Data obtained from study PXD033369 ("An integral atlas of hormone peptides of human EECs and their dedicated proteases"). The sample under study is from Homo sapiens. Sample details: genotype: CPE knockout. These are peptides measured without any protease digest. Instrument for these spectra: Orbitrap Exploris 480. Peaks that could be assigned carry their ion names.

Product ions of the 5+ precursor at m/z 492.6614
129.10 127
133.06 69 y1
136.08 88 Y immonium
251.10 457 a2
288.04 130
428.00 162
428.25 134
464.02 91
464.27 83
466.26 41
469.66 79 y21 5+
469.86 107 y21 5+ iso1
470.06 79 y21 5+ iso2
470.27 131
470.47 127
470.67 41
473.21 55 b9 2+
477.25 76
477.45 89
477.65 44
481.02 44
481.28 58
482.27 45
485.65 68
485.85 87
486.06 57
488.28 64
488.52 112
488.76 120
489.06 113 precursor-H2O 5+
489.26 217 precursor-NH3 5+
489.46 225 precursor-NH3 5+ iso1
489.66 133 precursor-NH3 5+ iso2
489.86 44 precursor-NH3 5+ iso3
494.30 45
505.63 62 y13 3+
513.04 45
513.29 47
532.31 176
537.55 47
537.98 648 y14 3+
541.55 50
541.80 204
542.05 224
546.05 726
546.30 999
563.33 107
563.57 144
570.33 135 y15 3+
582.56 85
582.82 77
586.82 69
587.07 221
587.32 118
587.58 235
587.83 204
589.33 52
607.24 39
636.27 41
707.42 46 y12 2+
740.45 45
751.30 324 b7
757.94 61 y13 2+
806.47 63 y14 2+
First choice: DYGRDSGPPTKKIRSSPREAKN (confidence 0.90)
Modifications: none; Precursor error: +1.2 ppm; Bonds covered: 6 of 21; Protein: Nuclear ubiquitous casein and cyclin-dependent kinase substrate 1 (NUCKS1, Q9H1E3); Protein's organism: Homo sapiens; Precursor neutral mass: 2458.271 Da; Order taken from the database: Y2-G7, K11-K21